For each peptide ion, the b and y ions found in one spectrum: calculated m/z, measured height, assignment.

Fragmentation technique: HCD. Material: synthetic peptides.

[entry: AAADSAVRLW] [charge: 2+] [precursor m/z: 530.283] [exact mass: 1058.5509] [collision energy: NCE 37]
m/e	RA [%]	label
143.081	77.0	b2
205.097	10.2	y1
214.119	10.9	b3
318.181	5.7	y2
329.146	4.6	b4
416.178	2.4	b5
474.282	21.7	y3
487.215	1.3	b6
573.351	39.1	y4
644.388	36.2	y5
731.420	100.0	y6
742.384	7.3	b8
846.447	70.4	y7
855.468	1.5	b9
917.484	61.9	y8
988.521	7.8	y9

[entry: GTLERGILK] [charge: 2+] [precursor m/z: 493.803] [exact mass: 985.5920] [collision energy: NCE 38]
m/e	RA [%]	label
147.113	96.5	y1
159.076	17.7	b2
260.197	34.1	y2
272.160	1.9	b3
279.156	0.6	b5++
293.705	1.0	y5++
307.666	1.5	b6++
358.227	1.0	y6++
364.208	0.8	b7++
373.281	1.2	y3
401.203	2.2	b4
414.769	9.5	y7++
420.751	0.7	b8++
430.302	6.1	y4
465.293	10.4	y8++
557.304	21.3	b5
586.404	10.5	y5
614.326	65.2	b6
715.446	38.2	y6
727.410	100.0	b7
828.530	49.6	y7
840.494	33.7	b8

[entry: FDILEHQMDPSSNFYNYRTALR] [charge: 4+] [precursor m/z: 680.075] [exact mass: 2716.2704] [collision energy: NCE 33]
m/e	RA [%]	label
175.119	12.3	y1
263.103	16.7	b2
288.203	1.4	y2
359.240	1.4	y3
376.187	5.7	b3
460.288	1.4	y4
528.783	4.7	y8++
530.267	6.4	y13+++
565.253	1.4	b9++
602.317	7.5	y9++
659.339	8.0	y10++
700.662	9.0	y17+++
702.855	19.8	y11++
743.676	2.3	y18+++
746.371	25.8	y12++
781.371	6.7	y19+++
794.897	100.0	y13++
819.066	10.4	y20+++
852.410	12.0	y14++
857.408	6.4	y21+++
883.431	3.1	b7
917.931	15.4	y15++
981.960	11.8	y16++
1014.471	2.2	b8
1050.489	3.7	y17++
1115.011	2.9	y18++
1129.498	7.1	b9
1129.502	7.1	b18++

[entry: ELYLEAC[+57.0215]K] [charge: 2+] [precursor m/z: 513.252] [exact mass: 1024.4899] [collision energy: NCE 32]
m/e	RA [%]	label
147.113	10.4	y1
243.134	30.4	b2
307.143	41.1	y2
310.657	3.4	y5++
378.181	59.8	y3
392.189	6.1	y6++
406.197	10.6	b3
448.731	0.3	y7++
507.223	100.0	y4
620.307	84.0	y5
783.371	72.7	y6
896.455	2.5	y7

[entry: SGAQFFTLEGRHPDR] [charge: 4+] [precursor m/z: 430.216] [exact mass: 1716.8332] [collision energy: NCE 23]
m/e	RA [%]	label
145.061	19.8	b2
175.119	8.6	y1
194.103	5.1	y3++
216.098	9.2	b3
246.465	1.0	y6+++
289.479	0.8	y7+++
327.174	9.0	y8+++
344.156	9.4	b4
360.856	11.4	y9+++
369.194	15.9	y6++
387.199	4.2	y3
409.879	7.7	y10+++
433.715	34.9	y7++
458.902	22.3	y11+++
490.257	54.9	y8++
491.225	19.1	b5
501.588	12.7	y12+++
525.267	24.0	y13+++
540.781	100.0	y9++
544.274	20.6	y14+++
614.315	32.0	y10++
638.293	5.6	b6
687.849	41.3	y11++
751.879	6.0	y12++

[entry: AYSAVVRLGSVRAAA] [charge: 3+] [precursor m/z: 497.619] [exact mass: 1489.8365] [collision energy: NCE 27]
m/e	RA [%]	label
161.092	0.2	y2
235.108	9.0	b2
322.140	1.8	b3
388.230	0.2	y4
393.177	0.3	b4
450.772	1.1	y9++
487.299	0.2	y5
500.307	7.2	y10++
549.841	11.8	y11++
574.331	0.4	y6
585.359	15.0	y12++
628.875	100.0	y13++
631.352	0.8	y7
701.402	1.9	b14++
710.407	5.2	y14++
744.436	0.4	y8